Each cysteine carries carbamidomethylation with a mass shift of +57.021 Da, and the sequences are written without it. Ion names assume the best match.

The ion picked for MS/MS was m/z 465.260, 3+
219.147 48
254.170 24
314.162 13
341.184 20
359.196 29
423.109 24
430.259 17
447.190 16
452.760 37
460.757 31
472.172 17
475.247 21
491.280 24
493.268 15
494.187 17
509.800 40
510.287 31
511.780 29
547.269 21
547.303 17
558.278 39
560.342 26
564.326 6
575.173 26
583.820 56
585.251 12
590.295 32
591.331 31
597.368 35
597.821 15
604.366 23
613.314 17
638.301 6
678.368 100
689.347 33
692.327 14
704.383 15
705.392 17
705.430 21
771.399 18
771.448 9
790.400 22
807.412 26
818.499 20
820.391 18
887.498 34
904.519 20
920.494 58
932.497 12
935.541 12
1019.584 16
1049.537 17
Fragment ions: y7++ 460.757 | y8++ 510.287 | y4-NH3 547.303 | y4 564.326 | y9++ 583.820 | y5 678.368 | y6 807.412 | y7 920.494
Call: LNFVLENNFKR (0.99)
Elemental formula: C64H100N18O17
Calculated mass: 1392.7514 Da
Share of listed intensity explained: 25%
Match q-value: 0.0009
From protein: Asparagine--tRNA ligase (asnS, A0A1M5TF72)

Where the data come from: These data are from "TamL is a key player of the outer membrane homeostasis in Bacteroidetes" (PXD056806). The sample was sourced from Flavobacterium johnsoniae. Sample conditions: medium: CYE medium. The protease used was trypsin. The experiment used timsTOF Pro as its mass spectrometer.